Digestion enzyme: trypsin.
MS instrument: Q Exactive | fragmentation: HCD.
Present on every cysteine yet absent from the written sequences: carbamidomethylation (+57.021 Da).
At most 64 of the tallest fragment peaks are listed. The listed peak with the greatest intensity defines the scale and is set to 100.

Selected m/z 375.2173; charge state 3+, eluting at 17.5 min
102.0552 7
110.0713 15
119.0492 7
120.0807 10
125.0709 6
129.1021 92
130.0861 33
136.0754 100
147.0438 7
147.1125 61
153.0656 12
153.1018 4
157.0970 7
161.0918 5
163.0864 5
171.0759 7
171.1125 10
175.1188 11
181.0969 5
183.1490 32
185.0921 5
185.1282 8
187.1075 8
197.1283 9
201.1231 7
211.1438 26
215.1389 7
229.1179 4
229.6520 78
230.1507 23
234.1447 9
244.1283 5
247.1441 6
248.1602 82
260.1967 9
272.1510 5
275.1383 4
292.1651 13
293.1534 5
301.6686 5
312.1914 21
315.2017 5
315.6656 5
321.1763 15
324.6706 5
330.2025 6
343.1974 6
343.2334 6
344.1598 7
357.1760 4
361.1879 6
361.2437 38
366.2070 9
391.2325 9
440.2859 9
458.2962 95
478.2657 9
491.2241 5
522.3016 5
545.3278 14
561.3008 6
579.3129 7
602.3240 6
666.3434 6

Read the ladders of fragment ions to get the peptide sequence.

For precursor m/z 375.2173 and charge 3+: neutral mass 1122.630 Da.

y ions: C-terminus first, starting mass water plus a proton (19.018):
y1 147.1125: +128.0947 = K
y2 248.1602: +101.0477 = T
y3 361.2437: +113.0835 = L/I
y4 458.2962: +97.0525 = P
y5 545.3278: +87.0316 = S
Gap between the last y ion and the whole peptide (MH+): 578.31 = an open gap

The b ions, taken from the N-terminus, build up from a proton (1.007):
b2 292.1651: +291.1578 = a gap consistent with K + Y
b3 391.2325: +99.0674 = V
b4 478.2657: +87.0332 = S
b5 579.3129: +101.0472 = T
b6 666.3434: +87.0305 = S

Together the steps give [291.1578]VSTSPLTK, with each open stretch written as its mass. Any L could be I.

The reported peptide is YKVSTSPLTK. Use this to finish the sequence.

YK weighs 291.158, for the gap of 291.1578.
Total: 1122.628 Da calculated, 1122.630 Da from the precursor.

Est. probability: 99%
What each peak is:
y1-H2O 129.1021
y1-NH3 130.0861
imm Y 136.0754
y1 147.1125
SP-CO internal 157.0970
PL-CO internal 183.1490
SP internal 185.0921
VS internal 187.1075
LT-H2O internal 197.1283
PL internal 211.1438
LT internal 215.1389
y4++ 229.6520
y2-H2O 230.1507
y2 248.1602
b2-NH3 275.1383
b2 292.1651
PLT internal 312.1914
KVS internal 315.2017
b6-H2O++ 324.6706
y3-H2O 343.2334
y3 361.2437
b3 391.2325
y4-H2O 440.2859
y4 458.2962
b4 478.2657
y5 545.3278
b5-H2O 561.3008
b5 579.3129
b6 666.3434